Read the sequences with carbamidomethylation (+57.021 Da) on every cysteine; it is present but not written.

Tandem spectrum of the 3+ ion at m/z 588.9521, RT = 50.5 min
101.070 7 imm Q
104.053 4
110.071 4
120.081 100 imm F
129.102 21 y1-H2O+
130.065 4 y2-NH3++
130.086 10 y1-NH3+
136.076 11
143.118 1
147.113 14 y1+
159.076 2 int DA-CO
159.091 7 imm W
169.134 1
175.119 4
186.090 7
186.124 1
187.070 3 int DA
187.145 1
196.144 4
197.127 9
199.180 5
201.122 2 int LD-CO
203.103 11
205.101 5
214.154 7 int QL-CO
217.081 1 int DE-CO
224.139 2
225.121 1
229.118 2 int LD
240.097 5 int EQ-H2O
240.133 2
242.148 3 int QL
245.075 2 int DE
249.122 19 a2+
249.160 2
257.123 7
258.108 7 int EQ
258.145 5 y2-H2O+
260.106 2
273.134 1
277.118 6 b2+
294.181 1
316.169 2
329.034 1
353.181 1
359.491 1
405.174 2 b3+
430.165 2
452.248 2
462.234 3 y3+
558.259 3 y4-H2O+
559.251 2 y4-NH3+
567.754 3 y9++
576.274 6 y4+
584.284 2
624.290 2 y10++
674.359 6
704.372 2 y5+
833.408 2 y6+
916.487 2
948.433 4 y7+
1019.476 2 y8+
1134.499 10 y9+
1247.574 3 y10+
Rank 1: FEQLLDADEKNWEK, 0.99
PTMs: none
Theoretical neutral mass: 1763.8366 Da
Error: -1.2 ppm
Intensity explained: 72%
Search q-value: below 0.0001
Measured neutral mass: 1763.834 Da

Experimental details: The sample was digested using trypsin. Analysis was carried out on Q Exactive.